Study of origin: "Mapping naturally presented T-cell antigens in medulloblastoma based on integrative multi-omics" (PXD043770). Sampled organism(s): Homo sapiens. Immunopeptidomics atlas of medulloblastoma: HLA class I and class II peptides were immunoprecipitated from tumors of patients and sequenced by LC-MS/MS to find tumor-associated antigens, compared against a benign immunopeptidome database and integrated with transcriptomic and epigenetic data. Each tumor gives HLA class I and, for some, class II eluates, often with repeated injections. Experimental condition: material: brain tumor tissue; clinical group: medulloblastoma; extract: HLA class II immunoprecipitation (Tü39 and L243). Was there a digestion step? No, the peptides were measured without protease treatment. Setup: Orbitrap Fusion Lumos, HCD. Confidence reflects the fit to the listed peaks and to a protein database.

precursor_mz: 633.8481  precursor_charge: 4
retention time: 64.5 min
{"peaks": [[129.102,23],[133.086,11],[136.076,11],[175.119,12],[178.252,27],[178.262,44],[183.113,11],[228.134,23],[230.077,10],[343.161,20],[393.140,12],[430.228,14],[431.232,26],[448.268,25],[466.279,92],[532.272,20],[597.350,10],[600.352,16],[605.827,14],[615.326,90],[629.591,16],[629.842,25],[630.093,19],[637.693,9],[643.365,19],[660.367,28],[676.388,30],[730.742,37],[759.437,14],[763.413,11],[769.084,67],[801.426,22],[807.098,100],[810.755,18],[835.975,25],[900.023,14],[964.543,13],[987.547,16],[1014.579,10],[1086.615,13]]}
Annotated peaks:
| m/z | ion |
|---|---|
| 175.119 | y1 |
| 532.272 | y4 |
| 660.367 | y5 |
| 759.437 | y6 |
| 987.547 | y8 |
| 1086.615 | y9 |
| 600.352 | y10++ |
| 835.975 | y15++ |
| 900.023 | y16++ |
| 964.543 | y17++ |
| 643.365 | y17+++ |
| 676.388 | y18+++ |
| 730.742 | y19+++ |
| 769.084 | y20+++ |
| 807.098 | y21+++ |
| 228.134 | b2 |
| 343.161 | b3 |
| 629.591 | prec-NH3++++ |
| 230.077 | internal ND |
| 393.140 | internal NDY |
| 136.076 | Y immonium |
| 629.842 | prec-NH3++++ isotope |
| 630.093 | prec-NH3++++ 2nd isotope |
Ranked matches:
1. INDYVEKGTQGKIVDLVKELDR, 99%
Theoretical neutral mass: 2531.3595 Da
Matched intensity: 55%
Bonds covered: 14 of 21
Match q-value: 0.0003
Protein's organism: Homo sapiens
Neutral mass: 2531.363 Da